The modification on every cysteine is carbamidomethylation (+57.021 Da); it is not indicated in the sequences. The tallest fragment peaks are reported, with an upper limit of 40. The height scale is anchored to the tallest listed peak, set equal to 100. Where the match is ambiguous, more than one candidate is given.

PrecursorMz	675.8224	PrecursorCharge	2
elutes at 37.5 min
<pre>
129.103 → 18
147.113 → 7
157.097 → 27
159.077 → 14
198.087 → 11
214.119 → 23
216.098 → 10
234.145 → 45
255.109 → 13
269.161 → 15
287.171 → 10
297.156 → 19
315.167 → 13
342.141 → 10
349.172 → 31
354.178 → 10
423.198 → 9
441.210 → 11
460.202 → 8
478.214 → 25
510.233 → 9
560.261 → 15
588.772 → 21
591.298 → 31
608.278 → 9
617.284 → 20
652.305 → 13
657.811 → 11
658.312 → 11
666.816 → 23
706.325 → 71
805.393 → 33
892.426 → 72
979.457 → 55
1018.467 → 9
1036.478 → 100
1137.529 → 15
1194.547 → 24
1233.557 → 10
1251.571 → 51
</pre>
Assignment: VGGTGSSVDLEDSK
Reliability: firm
Competing matches: none
PTMs: none
Formula: C54H91N15O25
Calculated mass: 1349.6311 Da
Precursor error: -0.6 ppm
Matched intensity: 90%
Bond coverage: 13 of 13
Assigned peaks: 129.103 -> a2+, 147.113 -> y1+, 157.097 -> b2+, 159.077 -> int GT, 198.087 -> int GGT-H2O, 214.119 -> b3+, 216.098 -> int GGT, 234.145 -> y2+, 287.171 -> a4+, 297.156 -> b4-H2O+, 315.167 -> b4+, 349.172 -> y3+, 354.178 -> b5-H2O+, 441.210 -> b6-H2O+, 460.202 -> y4-H2O+, 478.214 -> y4+, 510.233 -> y10-NH3++, 560.261 -> y11-H2O++, 588.772 -> y12-H2O++, 591.298 -> y5+, 617.284 -> y13-H2O++, 666.816 -> precursor-H2O++, 706.325 -> y6+, 805.393 -> y7+, 892.426 -> y8+, 979.457 -> y9+, 1018.467 -> y10-H2O+, 1036.478 -> y10+, 1137.529 -> y11+, 1194.547 -> y12+, 1233.557 -> y13-H2O+, 1251.571 -> y13+

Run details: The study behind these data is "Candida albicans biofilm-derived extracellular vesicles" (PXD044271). In terms of species, the sample is from Candida albicans. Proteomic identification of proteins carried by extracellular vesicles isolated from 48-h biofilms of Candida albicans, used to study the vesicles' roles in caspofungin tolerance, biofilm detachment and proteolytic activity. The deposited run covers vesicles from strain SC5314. The peptides result from digestion with trypsin. MS instrument: Q Exactive HF.